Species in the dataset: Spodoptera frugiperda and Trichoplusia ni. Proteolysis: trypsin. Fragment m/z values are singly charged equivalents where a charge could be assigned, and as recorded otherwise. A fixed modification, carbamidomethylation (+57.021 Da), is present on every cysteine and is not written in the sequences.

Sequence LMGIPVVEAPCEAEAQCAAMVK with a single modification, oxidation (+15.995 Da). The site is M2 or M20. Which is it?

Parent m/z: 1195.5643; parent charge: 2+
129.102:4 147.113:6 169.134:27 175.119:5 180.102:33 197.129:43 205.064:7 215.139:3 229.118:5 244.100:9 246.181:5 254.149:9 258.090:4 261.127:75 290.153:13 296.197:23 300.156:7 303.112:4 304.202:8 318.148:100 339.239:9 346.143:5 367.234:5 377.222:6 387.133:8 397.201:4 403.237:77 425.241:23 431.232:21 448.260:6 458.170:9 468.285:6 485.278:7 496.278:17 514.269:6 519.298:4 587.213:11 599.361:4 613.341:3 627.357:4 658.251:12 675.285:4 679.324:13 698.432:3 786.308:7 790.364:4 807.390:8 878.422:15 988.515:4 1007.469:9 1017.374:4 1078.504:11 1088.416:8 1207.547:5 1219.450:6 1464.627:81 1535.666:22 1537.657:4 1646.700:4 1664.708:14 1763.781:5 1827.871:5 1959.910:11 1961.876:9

Placement on M2 fits b2 at 261.127, b3 at 318.148 and y13 at 1464.627; placement on M20 does not. site: M2 | peptide: LM[+15.9949]GIPVVEAPCEAEAQCAAMVK.

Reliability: confident, 99%
Interpreted peaks:
129.102 y1-18
147.113 y1
197.129 b2-64
205.064 internal-M[+15.9949]G
229.118 internal-VE
246.181 y2
254.149 b3-64
258.090 internal-PC
261.127 b2
290.153 a3
296.197 internal-PVV
300.156 internal-VEA
303.112 internal-CAA
318.148 b3
367.234 b4-64
377.222 y3
387.133 internal-PCE
403.237 a4
425.241 internal-PVVE
431.232 b4
448.260 y4
458.170 internal-EAPC
496.278 internal-PVVEA
519.298 y5
587.213 internal-PCEAE
599.361 a6
627.357 b6
658.251 internal-PCEAEA
675.285 y12-18^2
679.324 y6
790.364 y7-17
807.390 y7
878.422 y8
1007.469 y9
1078.504 y10
1207.547 y11
1464.627 y13
1535.666 y14
1646.700 y15-18
1664.708 y15
1763.781 y16
1959.910 y18